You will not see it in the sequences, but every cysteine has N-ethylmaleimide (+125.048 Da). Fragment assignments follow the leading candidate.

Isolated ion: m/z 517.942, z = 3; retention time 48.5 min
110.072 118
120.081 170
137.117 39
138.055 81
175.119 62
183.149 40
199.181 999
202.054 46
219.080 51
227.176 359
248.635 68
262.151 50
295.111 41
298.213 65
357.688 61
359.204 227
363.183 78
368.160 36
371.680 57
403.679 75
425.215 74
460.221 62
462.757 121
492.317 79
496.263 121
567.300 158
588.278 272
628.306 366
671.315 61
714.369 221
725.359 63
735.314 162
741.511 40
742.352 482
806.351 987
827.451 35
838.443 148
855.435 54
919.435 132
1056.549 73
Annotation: 110.072 is Imm-H, 120.081 is Imm-F, 175.119 is y1, 248.635 is y4²⁺, 262.151 is y2, 357.688 is y6²⁺, 359.204 is y3, 363.183 is b6²⁺, 462.757 is y8²⁺, 496.263 is y4, 567.300 is y5, 628.306 is b5, 714.369 is y6, 725.359 is b6, 827.451 is y7, 838.443 is b7, 1056.549 is b9
Proposed sequence: RLENDPLFAHPSR, near certain, 99%
Modifications: none
Chemical formula: C68H106N22O20
Theoretical neutral mass: 1550.7954 Da
Matched intensity: 33%
Neutral mass: 1550.804 Da
Likely also present: IIAM(ox)YYSR, charge 2, m/z 516.76; its peaks: 227.176 is b2, 298.213 is b3, 425.215 is y3, 588.278 is y4, 735.314 is y5, 806.351 is y6, 919.435 is y7

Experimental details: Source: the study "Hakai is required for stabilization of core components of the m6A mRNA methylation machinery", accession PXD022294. Taxonomy: Drosophila melanogaster. The sample: strain: S2R+; material: cells; silac mix: Hakai knockdown (heavy) vs lacZ control knockdown (light), forward. The proteins were cleaved with trypsin. Instrument and fragmentation method: Q Exactive Plus, HCD.